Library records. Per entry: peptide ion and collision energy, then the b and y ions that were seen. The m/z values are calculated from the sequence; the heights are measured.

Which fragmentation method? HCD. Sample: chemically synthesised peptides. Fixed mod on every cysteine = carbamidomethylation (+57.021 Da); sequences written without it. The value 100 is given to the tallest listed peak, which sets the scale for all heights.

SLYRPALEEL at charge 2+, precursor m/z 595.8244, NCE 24
132.102 26 y1
201.123 20 b2
261.145 19 y2
364.187 2 b3
390.187 10 y3
401.235 5 b7++
465.756 24 b8++
503.271 3 y4
520.288 22 b4
530.277 53 b9++
671.361 14 y6
688.378 14 b6
801.462 51 b7
827.462 6 y7
930.504 100 b8
990.525 32 y8
1059.547 58 b9

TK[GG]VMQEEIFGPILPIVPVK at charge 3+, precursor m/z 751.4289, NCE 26
147.113 4 y1
326.723 5 y6++
343.234 46 y3
344.193 4 b2
383.265 2 y7++
416.205 3 b6++
442.302 4 y4
443.261 6 b3
480.726 25 b7++
488.334 70 y9++
516.844 12 y10++
537.268 17 b8++
555.386 1 y5
574.302 6 b4
590.379 13 y11++
610.803 7 b9++
639.313 11 b10++
646.921 3 y12++
652.439 100 y6
687.840 4 b11++
702.360 9 b5
744.382 10 b12++
765.523 30 y7
800.924 6 b13++
831.403 9 b6
849.450 2 b14++
878.607 7 y8
955.526 1 b16++
960.445 52 b7
975.660 75 y9
1032.682 65 y10
1073.530 45 b8
1179.750 31 y11
1220.598 19 b9
1277.620 27 b10
1292.834 2 y12
1487.756 2 b12
1600.840 3 b13

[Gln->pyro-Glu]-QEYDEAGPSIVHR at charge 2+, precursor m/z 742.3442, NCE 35
175.119 41 y1
241.082 7 b2
312.178 37 y2
354.711 13 y6++
383.222 12 y7++
404.145 22 b3
411.246 42 y3
418.741 5 y8++
483.262 2 y9++
519.172 41 b4
524.330 11 y4
540.775 2 y10++
611.362 13 y5
648.215 10 b5
708.415 51 y6
719.252 4 b6
765.437 100 y7
776.273 2 b7
836.474 53 y8
965.516 12 y9
1080.543 8 y10

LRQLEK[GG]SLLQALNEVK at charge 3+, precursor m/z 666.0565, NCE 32
147.113 21 y1
246.181 23 y2
270.192 12 b2
375.224 7 y3
398.251 9 b3
401.227 3 y7++
441.761 13 b6++
457.769 8 y8++
485.277 20 b7++
489.267 28 y4
511.335 33 b4
541.819 23 b8++
598.362 15 b9++
602.351 42 y5
640.378 90 b5
662.391 6 b10++
673.388 85 y6
678.896 4 y11++
697.909 8 b11++
754.451 4 b12++
801.446 99 y7
875.994 5 b14++
882.516 26 b6
914.531 100 y8
942.039 4 y15++
969.548 21 b7
1027.615 21 y9
1082.632 29 b8
1114.647 19 y10
1195.716 12 b9

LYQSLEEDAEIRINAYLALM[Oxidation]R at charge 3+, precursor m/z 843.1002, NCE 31
175.119 19 y1
277.155 36 b2
405.213 18 b3
435.238 3 y3
492.245 10 b4
506.276 7 y4
618.848 10 y10++
619.360 8 y5
675.390 26 y11++
739.911 7 y12++
775.430 44 y13++
782.423 7 y6
832.943 29 y14++
853.460 3 y7
897.464 46 y15++
954.971 3 b16++
961.986 76 y16++
967.503 6 y8
1018.528 40 y17++
1062.044 100 y18++
1080.587 6 y9
1126.073 28 y19++
1207.605 7 y20++

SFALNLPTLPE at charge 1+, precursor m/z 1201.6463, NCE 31
245.113 100 y2
306.145 28 b3
358.197 18 y3
419.229 15 b4
533.272 40 b5
556.298 66 y5
646.356 56 b6
957.540 17 b9

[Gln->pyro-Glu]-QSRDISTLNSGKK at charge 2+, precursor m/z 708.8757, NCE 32
147.113 62 y1
275.208 45 y2
332.229 36 y3
355.172 14 b3
419.261 50 y4
470.199 35 b4
533.304 34 y5
543.265 7 b10++
583.283 23 b5
646.388 14 y6
670.315 28 b6
747.436 14 y7
771.363 48 b7
834.468 29 y8
884.447 63 b8
947.552 16 y9
998.490 87 b9
1062.579 6 y10
1085.522 48 b10
1142.544 100 b11
1270.639 52 b12

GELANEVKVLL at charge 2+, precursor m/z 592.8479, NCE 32
132.102 39 y1
187.071 73 b2
245.186 41 y2
300.155 74 b3
344.254 3 y3
371.193 13 b4
407.755 3 y7++
421.224 5 b8++
472.349 37 y4
571.418 27 y5
614.278 11 b6
700.460 15 y6
713.346 22 b7
814.503 39 y7
841.441 22 b8
885.540 40 y8
940.510 100 b9
998.624 9 y9
1053.594 19 b10